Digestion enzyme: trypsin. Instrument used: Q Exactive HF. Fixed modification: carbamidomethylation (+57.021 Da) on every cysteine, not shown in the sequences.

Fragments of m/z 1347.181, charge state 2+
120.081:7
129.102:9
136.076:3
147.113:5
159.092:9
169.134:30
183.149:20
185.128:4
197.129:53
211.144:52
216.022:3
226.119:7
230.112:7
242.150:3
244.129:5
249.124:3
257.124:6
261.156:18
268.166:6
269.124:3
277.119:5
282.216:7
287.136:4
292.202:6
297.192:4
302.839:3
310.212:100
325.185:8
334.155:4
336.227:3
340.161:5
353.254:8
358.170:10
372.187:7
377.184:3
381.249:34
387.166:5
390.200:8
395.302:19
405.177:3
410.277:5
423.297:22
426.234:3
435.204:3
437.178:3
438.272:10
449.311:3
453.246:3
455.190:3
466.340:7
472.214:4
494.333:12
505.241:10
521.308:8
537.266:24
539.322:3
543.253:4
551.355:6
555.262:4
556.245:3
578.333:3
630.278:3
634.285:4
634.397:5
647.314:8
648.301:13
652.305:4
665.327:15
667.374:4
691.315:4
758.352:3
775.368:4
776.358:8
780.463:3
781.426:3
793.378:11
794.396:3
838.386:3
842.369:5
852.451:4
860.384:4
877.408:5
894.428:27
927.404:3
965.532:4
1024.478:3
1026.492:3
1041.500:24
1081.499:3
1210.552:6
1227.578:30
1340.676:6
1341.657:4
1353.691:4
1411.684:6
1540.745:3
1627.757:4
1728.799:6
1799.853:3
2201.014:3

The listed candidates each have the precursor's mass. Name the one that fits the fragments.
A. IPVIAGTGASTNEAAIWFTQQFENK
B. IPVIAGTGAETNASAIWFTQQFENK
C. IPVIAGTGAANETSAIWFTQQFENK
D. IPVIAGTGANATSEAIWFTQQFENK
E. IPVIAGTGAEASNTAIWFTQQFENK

D
In terms of matched b and y ions, the counts are 18 for A, 18 for B, 20 for C, 23 for D and 18 for E.

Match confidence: 99%
Fragment ions: F immonium (120.081), y1-H2O (129.102), y1 (147.113), W immonium (159.092), int(PV-CO) (169.134), a2 (183.149), int(IA) (185.128), int(PV) (197.129), b2 (211.144), int(TQ) (230.112), int(IAG) (242.150), y2-NH3 (244.129), int(FT) (249.124), int(QQ) (257.124), y2 (261.156), int(NAT-H2O) (269.124), int(FE) (277.119), a3 (282.216), int(NAT) (287.136), b3-H2O (292.202), b3 (310.212), int(WF) (334.155), int(TQQ-H2O) (340.161), int(TQQ) (358.170), y3-H2O (372.187), int(FTQ) (377.184), int(PVIA) (381.249), int(QFE-H2O) (387.166), y3 (390.200), a4 (395.302), int(QFE) (405.177), b4 (423.297), int(WFT) (435.204), int(PVIAG) (438.272), a5 (466.340), b5 (494.333), int(FTQQ) (505.241), y4 (537.266), int(PVIAGT) (539.322), b6 (551.355), b7-H2O (634.397), y5-H2O (647.314), y5-NH3 (648.301), y5 (665.327), y6-H2O (775.368), y6-NH3 (776.358), b9 (780.463), y6 (793.378), y7-NH3 (877.408), y7 (894.428), b11 (965.532), y8-NH3 (1024.478), y8 (1041.500), y9-NH3 (1210.552), y9 (1227.578), y10 (1340.676), b15 (1353.691), y11 (1411.684), y12 (1540.745), y13 (1627.757), y14 (1728.799), y15 (1799.853)